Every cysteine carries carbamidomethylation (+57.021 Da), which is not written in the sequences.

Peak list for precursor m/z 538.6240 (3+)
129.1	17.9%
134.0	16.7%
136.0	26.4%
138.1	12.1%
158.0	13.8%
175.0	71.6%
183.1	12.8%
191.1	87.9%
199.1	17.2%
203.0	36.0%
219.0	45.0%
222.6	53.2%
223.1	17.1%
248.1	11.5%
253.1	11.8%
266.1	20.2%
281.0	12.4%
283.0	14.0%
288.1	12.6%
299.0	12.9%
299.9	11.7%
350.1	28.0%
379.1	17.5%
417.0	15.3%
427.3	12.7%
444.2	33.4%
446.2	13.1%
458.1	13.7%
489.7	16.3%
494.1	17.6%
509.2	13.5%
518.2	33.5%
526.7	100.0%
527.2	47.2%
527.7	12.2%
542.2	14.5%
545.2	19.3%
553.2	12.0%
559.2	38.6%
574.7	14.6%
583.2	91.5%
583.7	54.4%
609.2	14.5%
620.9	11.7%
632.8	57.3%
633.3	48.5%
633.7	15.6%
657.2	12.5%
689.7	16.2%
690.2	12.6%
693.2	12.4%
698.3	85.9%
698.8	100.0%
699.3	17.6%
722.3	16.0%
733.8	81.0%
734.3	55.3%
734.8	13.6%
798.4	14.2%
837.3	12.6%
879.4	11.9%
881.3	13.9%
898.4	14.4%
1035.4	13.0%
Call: FAMVLHQIDDIRR (firm, 99%)
Modifications: none
Chemical formula: C71H116N22O19S
Calculated monoisotopic mass: 1612.8508 Da
Intensity explained: 47%
Cleavages seen: 9 of 12
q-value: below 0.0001
Protein match: Phenylalanine--tRNA ligase alpha subunit (pheS, Q10YV2)
Location: 307-319
Precursor neutral mass: 1612.850 Da
Fragment annotation:
129.1	17.9% <?>
134.0	16.7% <?>
136.0	26.4% <?>
138.1	12.1% <?>
158.0	13.8% <y1-NH3>
175.0	71.6% <y1>
183.1	12.8% <?>
191.1	87.9% <a2>
199.1	17.2% <?>
203.0	36.0% <?>
219.0	45.0% <b2>
222.6	53.2% <y3 2+>
223.1	17.1% <?>
248.1	11.5% <?>
253.1	11.8% <?>
266.1	20.2% <?>
281.0	12.4% <?>
283.0	14.0% <?>
288.1	12.6% <?>
299.0	12.9% <?>
299.9	11.7% <?>
350.1	28.0% <b3 or b6 2+>
379.1	17.5% <?>
417.0	15.3% <?>
427.3	12.7% <?>
444.2	33.4% <y3>
446.2	13.1% <?>
458.1	13.7% <y7 2+>
489.7	16.3% <?>
494.1	17.6% <?>
509.2	13.5% <?>
518.2	33.5% <?>
526.7	100.0% <y8 2+>
527.2	47.2% <?>
527.7	12.2% <?>
542.2	14.5% <y4-NH3>
545.2	19.3% <?>
553.2	12.0% <?>
559.2	38.6% <y4>
574.7	14.6% <?>
583.2	91.5% <y9 2+>
583.7	54.4% <?>
609.2	14.5% <?>
620.9	11.7% <?>
632.8	57.3% <y10 2+>
633.3	48.5% <?>
633.7	15.6% <?>
657.2	12.5% <?>
689.7	16.2% <?>
690.2	12.6% <?>
693.2	12.4% <?>
698.3	85.9% <?>
698.8	100.0% <y11 2+>
699.3	17.6% <?>
722.3	16.0% <?>
733.8	81.0% <y12 2+>
734.3	55.3% <?>
734.8	13.6% <?>
798.4	14.2% <?>
837.3	12.6% <?>
879.4	11.9% <?>
881.3	13.9% <?>
898.4	14.4% <y7-NH3>
1035.4	13.0% <y8-NH3>

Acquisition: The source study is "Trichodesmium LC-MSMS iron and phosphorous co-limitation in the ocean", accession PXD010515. The sample analysed here came from Trichodesmium erythraeum IMS101. The sample: strain: IMS101. Enzyme used for proteolysis: trypsin. Spectra were acquired on Orbitrap Fusion. Expect fragment mass errors of up to 0.5 m/z.